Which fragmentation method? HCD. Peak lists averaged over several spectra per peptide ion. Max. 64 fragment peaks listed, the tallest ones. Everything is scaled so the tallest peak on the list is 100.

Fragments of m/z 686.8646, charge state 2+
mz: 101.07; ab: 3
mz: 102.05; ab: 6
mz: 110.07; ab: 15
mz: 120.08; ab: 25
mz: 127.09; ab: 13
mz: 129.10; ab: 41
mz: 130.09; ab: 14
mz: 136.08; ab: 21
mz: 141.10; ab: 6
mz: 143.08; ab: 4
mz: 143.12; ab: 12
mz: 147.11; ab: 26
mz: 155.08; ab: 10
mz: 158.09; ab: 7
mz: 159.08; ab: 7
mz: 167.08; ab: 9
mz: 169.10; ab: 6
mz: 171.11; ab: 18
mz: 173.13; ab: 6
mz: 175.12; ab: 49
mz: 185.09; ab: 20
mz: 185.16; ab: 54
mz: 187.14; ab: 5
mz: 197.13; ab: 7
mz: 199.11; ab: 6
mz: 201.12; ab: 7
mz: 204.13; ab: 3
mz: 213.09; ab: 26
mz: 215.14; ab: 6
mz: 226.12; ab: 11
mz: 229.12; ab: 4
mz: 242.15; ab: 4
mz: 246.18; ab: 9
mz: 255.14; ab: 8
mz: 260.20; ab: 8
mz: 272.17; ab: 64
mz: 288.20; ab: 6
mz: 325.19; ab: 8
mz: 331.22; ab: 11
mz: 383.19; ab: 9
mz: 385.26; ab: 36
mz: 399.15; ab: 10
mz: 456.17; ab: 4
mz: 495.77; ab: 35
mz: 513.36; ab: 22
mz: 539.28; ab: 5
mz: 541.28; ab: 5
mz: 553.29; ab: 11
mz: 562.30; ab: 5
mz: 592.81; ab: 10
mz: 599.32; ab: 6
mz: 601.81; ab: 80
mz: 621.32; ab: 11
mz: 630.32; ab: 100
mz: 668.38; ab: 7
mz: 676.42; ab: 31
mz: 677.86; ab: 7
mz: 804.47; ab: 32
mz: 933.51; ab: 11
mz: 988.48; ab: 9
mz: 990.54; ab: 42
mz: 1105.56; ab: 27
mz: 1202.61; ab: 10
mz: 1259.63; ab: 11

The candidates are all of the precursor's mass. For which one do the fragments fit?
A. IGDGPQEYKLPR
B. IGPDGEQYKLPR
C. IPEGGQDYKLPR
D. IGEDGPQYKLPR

The answer is B.

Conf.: high
Ions assigned:
101.07,imm(Q)
102.05,imm(E)
127.09,int. GP-CO
136.08,imm(Y)
143.12,a2
155.08,int. GP
158.09,y1-NH3
171.11,b2
175.12,y1
185.09,int. PD-CO
213.09,int. PD
255.14,y2-NH3
272.17,y2
383.19,b4
385.26,y3
399.15,int. PDGE
495.77,y8^2
513.36,y4
553.29,y9^2
592.81,y10-H2O^2
601.81,y10^2
621.32,y11-H2O^2
630.32,y11^2
676.42,y5
677.86,precursor-H2O^2
804.47,y6
933.51,y7
988.48,b9
990.54,y8
1105.56,y9
1202.61,y10
1259.63,y11